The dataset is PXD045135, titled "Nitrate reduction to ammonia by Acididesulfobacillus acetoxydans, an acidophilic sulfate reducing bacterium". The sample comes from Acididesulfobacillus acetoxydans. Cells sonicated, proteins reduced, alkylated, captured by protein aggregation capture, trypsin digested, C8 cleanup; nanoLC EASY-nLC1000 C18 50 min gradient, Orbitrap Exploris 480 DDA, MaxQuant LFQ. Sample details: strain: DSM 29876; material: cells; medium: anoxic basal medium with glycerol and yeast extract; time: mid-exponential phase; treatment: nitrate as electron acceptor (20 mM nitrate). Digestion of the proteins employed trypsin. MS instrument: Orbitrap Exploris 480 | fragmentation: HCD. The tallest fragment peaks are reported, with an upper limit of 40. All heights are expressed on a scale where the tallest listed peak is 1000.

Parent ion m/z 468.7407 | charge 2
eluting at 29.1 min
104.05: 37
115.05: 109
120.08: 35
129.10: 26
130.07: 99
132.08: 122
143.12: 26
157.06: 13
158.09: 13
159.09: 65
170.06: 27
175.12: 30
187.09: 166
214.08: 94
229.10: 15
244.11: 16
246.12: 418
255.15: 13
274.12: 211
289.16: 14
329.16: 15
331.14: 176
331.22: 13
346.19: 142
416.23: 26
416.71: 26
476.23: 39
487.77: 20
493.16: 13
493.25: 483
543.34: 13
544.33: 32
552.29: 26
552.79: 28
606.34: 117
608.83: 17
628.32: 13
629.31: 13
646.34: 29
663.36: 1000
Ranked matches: {"SWGIFGGGR": "99%"}
Mods: none | Precursor error: +5.9 ppm | Intensity explained: 78% | Bond coverage: 6 of 8 | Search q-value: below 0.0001 | Organism: Acididesulfobacillus acetoxydans | Observed mass: 935.467 Da | Residues whose order the peaks leave open: S1-W2
Fragment matches: 175.12 -> y1, 289.16 -> y3, 346.19 -> y4, 493.25 -> y5, 606.34 -> y6, 663.36 -> y7, 274.12 -> b2, 331.14 -> b3, 158.09 -> y1-NH3, 329.16 -> y4-NH3, 476.23 -> y5-NH3, 646.34 -> y7-NH3, 416.71 -> y8-NH3++, 246.12 -> a2, 115.05 -> internal-GG, 244.11 -> internal-WG, 120.08 -> imm(F), 159.09 -> imm(W)